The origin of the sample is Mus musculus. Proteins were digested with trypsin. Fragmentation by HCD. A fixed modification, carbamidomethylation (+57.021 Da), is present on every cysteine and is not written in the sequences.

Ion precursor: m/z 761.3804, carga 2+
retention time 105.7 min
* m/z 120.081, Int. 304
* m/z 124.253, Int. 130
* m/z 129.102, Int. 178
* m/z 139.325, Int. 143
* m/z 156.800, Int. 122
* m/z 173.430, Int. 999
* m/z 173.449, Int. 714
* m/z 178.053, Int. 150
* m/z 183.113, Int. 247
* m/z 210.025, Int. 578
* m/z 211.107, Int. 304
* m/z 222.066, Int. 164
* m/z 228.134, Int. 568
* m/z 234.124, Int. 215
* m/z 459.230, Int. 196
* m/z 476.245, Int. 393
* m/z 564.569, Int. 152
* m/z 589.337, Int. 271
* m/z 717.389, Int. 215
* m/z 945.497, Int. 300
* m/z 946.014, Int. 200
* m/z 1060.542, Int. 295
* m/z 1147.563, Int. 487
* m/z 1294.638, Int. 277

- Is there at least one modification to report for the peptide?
  Negative.

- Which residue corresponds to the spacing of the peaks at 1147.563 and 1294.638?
  It works out to 147.075, which fits phenylalanine (F) (residue mass 147.068).

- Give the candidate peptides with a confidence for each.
  INFSDLDQINTNK [99%]

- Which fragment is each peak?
  120.081 imm. F
129.102 y1-H2O
211.107 b2-NH3
228.134 b2
476.245 y4
589.337 y5
717.389 y6
945.497 y8
1060.542 y9
1147.563 y10
1294.638 y11

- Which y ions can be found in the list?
  y4, y5, y6, y8, y9, y10 and y11.